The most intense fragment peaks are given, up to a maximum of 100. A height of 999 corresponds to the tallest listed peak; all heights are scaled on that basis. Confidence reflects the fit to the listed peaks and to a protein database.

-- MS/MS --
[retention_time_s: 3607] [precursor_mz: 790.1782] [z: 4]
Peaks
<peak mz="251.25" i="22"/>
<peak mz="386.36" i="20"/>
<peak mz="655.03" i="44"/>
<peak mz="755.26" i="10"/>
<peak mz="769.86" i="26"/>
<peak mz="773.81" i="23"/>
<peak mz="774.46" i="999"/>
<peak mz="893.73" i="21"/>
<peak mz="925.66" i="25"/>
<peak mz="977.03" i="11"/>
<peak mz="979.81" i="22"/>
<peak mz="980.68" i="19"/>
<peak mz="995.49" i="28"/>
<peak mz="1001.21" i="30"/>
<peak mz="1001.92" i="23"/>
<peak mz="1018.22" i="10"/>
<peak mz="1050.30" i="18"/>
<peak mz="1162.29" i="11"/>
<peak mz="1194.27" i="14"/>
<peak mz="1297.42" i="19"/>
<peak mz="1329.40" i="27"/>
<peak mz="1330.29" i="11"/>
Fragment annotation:
251.25 → y(4)^2
925.66 → y(17)^2
655.03 → b(7)^2
1329.40 → b(20)^2
995.49 → b(23)^3
Putative peptide: [TMT6plex]-ALK[TMT6plex]PPC[Nethylmaleimide]DLSM[Oxidation]QSVEIAGTTDGIRR
Certainty: 90%
Alternative assignments: none found
Chemical formula: C129[13C]8H231N35[15N]2O43S2
Calculated monoisotopic mass: 3156.6677 Da
Mass error: +5.1 ppm
Matched intensity: 10%
Backbone bonds with an ion: 3 of 23
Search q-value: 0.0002
Source protein: Long-chain-fatty-acid--CoA ligase 1 (Acsl1, P41216)
Location: 50-73
Protein's organism: Mus musculus
Observed mass: 3156.684 Da
Residues the ladder does not order: A1-D7, L8-D20, G21-R23

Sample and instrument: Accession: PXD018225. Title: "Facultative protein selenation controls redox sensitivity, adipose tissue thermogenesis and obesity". Source organism: Mus musculus. Digestion of the proteins employed trypsin. Instrument and fragmentation method: LTQ Orbitrap Velos, CID. Fragments were measured at unit resolution, so match them within 0.5 m/z.